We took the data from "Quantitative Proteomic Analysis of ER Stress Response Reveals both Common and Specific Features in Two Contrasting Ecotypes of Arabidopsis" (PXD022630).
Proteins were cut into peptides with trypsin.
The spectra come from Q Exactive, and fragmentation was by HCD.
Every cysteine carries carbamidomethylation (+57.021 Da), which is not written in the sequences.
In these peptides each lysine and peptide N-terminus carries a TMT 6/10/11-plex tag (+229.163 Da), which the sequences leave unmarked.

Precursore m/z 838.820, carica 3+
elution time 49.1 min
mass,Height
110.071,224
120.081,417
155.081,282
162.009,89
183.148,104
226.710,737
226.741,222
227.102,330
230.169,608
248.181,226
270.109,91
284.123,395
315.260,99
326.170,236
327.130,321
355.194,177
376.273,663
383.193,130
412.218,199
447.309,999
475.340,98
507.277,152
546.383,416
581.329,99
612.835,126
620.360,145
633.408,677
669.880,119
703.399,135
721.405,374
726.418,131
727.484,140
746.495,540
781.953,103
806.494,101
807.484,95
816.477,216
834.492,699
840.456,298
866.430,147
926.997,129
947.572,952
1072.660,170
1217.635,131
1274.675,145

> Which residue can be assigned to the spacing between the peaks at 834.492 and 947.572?
gap=113.080; residue=leucine or isoleucine (L/I); residue mass=113.084

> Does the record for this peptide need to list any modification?
No.

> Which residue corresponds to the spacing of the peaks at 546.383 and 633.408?
The difference is 87.025, which corresponds to serine (S), residue mass 87.032.

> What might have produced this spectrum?
YNITLLPGDGIGPEVISVAK, 0.99

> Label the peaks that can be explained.
y1 376.273 | y2 447.309 | y3 546.383 | y4 633.408 | y5 746.495 | b2 507.277 | b3 620.360 | b4 721.405 | b5 834.492 | b6 947.572 | b4-H2O 703.399 | b5-H2O 816.477 | a5 806.494 | int PG 155.081 | int PE 227.102 | int PGD 270.109 | int GPE 284.123 | int PEV 326.170 | int PGDG 327.130 | int LPGD 383.193 | cleaved tag 230.169 | a5+i 807.484

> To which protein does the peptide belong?
3-isopropylmalate dehydrogenase 3, chloroplastic (IMDH3, Q9SA14), residues 44 to 63; the same sequence is also encoded elsewhere (other genes: 3).

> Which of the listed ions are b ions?
b2, b3, b4, b5 and b6.

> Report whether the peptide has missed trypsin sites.
No missed sites.

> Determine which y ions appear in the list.
y1, y2, y3, y4 and y5.